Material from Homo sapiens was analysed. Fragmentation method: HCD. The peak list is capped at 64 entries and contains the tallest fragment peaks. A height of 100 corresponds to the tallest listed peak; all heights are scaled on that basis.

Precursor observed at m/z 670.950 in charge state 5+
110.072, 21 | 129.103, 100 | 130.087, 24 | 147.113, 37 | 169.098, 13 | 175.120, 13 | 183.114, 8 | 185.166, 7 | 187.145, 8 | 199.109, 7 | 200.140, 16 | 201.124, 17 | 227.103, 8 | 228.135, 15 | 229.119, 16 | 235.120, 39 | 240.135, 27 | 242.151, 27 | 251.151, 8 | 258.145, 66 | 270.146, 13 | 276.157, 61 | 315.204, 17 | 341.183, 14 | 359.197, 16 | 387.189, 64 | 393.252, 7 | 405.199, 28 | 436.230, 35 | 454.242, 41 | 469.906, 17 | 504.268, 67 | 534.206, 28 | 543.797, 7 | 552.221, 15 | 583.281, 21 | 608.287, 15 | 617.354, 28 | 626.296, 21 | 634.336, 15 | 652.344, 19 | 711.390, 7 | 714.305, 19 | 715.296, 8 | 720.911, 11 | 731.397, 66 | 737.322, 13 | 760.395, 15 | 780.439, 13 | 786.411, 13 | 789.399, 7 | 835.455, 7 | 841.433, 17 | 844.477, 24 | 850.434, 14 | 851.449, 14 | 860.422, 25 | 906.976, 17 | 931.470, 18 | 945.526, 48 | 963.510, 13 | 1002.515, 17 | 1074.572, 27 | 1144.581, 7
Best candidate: [Acetyl]-EWEKRRITPLSLQTQGSSHETLNIVEEK
How sure: fairly high
Modified residues: acetylation on the N-terminus
Chemical formula: C145H236N42O49
Share of listed intensity explained: 46%
Precursor neutral mass: 3349.714 Da
Residues the ladder does not order: E1-H19
Explained peaks:
mz,ion
129.103,y1-H2O
504.268,y4
258.145,y2-H2O
731.397,y6
387.189,y3-H2O
276.157,y2
945.526,y8
147.113,y1
405.199,y3
617.354,y5
1074.572,y9
130.087,y1-NH3
844.477,y7
110.072,H immonium
711.390,b11-NH3(2+)